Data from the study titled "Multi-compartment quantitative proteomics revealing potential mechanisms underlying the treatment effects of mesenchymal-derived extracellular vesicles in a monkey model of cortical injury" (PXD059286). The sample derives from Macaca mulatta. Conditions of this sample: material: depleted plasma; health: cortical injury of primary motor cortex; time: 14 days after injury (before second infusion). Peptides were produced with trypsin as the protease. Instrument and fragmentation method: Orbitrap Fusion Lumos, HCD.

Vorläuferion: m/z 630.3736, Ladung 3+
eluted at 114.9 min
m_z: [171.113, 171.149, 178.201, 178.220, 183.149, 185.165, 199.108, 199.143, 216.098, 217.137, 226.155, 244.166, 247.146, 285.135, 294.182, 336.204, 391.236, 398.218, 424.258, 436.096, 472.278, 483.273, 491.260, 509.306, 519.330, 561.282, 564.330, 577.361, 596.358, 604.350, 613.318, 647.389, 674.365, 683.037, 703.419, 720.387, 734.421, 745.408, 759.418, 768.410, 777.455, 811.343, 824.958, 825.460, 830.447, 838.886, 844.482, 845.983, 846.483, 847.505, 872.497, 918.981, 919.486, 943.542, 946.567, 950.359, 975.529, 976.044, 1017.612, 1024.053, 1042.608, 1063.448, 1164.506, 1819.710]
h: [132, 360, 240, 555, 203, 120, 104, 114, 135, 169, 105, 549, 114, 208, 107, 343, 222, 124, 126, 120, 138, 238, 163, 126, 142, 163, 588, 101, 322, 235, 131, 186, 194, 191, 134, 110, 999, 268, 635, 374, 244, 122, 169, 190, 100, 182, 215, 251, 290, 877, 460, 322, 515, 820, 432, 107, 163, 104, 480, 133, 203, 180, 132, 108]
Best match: VVHFIYIAVLSQKFPK
P(correct): 0.99
Alternative assignments: none
Intensity explained: 62% | Cleavages seen: 13 of 15 | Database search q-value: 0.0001
Peak annotations: y2 at 244.17, y3 at 391.24, y4 at 519.33, y5 at 647.39, y6 at 734.42, y7 at 847.51, y7^2 at 424.26, y8 at 946.57, y9 at 1017.61, y9^2 at 509.31, y13^2 at 777.46, y14^2 at 845.98, y14^3 at 564.33, b2 at 199.14, b3 at 336.20, b4 at 483.27, b5 at 596.36, b6 at 759.42, b7 at 872.50, b8 at 943.54, b8^2 at 472.28, b9 at 1042.61, y2-18 at 226.16, a2 at 171.15, int AV at 171.11, int SQ at 216.10, int HF at 285.14, int HFI at 398.22, int SQKF at 491.26, int HFIY at 561.28, y14^2 iso1 at 846.48